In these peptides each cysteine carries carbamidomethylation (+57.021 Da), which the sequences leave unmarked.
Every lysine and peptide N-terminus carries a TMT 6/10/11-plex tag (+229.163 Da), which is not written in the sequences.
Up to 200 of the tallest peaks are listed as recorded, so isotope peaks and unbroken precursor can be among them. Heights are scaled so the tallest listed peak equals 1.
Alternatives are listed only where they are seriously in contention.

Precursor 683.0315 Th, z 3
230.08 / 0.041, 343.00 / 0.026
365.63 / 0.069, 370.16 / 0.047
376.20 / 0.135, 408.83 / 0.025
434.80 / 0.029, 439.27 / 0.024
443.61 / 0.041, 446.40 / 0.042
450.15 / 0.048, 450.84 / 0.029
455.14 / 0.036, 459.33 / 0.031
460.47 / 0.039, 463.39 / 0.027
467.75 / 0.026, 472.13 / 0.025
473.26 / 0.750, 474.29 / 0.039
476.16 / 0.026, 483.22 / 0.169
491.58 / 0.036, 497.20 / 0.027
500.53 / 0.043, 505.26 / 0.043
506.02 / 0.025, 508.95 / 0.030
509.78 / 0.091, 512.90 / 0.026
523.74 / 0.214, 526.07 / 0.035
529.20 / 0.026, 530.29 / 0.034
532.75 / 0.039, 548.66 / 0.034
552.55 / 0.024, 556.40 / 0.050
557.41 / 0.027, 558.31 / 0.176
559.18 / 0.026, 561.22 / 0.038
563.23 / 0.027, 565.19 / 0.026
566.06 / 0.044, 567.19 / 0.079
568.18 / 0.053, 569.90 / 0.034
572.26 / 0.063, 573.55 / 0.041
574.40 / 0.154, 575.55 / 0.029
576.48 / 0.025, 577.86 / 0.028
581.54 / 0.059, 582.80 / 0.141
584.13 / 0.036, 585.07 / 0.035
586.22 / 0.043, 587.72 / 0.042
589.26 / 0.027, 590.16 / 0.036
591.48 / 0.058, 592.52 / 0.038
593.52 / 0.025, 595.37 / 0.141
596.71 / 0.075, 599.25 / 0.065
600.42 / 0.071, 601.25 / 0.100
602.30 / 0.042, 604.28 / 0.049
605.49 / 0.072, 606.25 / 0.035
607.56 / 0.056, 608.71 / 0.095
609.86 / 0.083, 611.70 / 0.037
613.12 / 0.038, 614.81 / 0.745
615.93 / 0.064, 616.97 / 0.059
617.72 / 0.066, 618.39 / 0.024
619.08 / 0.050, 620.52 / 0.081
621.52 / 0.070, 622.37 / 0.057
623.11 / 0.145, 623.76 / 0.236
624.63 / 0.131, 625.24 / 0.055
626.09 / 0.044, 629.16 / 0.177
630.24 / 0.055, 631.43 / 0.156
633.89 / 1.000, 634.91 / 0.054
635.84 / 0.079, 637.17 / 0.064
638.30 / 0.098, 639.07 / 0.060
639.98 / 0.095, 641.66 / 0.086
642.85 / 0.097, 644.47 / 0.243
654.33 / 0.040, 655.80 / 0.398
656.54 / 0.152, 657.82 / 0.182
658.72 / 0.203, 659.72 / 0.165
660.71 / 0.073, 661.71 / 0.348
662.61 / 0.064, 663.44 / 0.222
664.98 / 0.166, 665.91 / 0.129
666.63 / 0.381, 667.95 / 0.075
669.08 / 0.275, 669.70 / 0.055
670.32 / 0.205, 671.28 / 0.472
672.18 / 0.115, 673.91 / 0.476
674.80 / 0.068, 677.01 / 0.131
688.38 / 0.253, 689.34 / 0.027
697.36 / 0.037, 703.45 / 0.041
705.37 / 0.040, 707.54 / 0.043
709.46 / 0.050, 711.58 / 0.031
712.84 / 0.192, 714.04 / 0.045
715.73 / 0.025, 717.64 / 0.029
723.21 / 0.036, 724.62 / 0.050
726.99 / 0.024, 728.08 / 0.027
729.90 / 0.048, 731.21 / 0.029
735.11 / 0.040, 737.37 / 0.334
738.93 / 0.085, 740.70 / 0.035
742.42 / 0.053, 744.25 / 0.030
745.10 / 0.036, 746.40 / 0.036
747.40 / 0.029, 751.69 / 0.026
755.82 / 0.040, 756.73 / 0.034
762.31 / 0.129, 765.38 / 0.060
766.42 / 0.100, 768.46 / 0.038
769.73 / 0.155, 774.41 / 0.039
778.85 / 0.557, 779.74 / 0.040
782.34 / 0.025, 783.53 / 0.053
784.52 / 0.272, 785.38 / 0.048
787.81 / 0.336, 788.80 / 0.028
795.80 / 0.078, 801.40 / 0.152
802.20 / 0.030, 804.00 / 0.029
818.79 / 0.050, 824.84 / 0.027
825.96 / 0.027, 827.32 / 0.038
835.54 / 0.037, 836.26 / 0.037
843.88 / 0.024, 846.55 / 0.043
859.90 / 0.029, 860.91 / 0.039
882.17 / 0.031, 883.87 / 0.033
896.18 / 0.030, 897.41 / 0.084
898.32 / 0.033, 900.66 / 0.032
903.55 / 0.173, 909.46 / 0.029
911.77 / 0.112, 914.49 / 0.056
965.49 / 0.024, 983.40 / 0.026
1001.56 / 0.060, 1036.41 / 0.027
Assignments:
376.20 → y1
473.26 → y2
574.40 → y3
688.38 → y4
523.74 → b6 2+
623.76 → b8 2+
737.37 → b10 2+
784.52 → y5-NH3
614.81 → b8-H2O 2+
631.43 → b9-H3PO4 2+
738.93 → b11-H3PO4 2+
778.85 → b11-H2O 2+
787.81 → b11 2+ or b12-H3PO4 2+
801.40 → y5 or b5-H3PO4
474.29 → y2 isotope
575.55 → y3 isotope
689.34 → y4 isotope
785.38 → y5-NH3 isotope
Putative peptide: RQS[+79.9663]M[+15.9949]AFSILNTPK 85%; or RQSM[+15.9949]AFS[+79.9663]ILNTPK 15%
Molecular formula: C81[13C]8H150N21[15N]2O27PS; Precursor mass error: -0.6 ppm; Protein match: Nuclear mitotic apparatus protein 1 (NUMA1, Q14980); Location: 2045-2057; Species: Homo sapiens; Precursor neutral mass: 2046.073 Da

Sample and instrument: Taxon: Homo sapiens. Experimental condition: material: liver biopsy; clinical group: chronic hepatitis C virus infection; treatment: before and after direct-acting antiviral therapy mixed in TMT plex. The spectra were recorded on Orbitrap Fusion. Fragment m/z values are accurate only to about 0.5.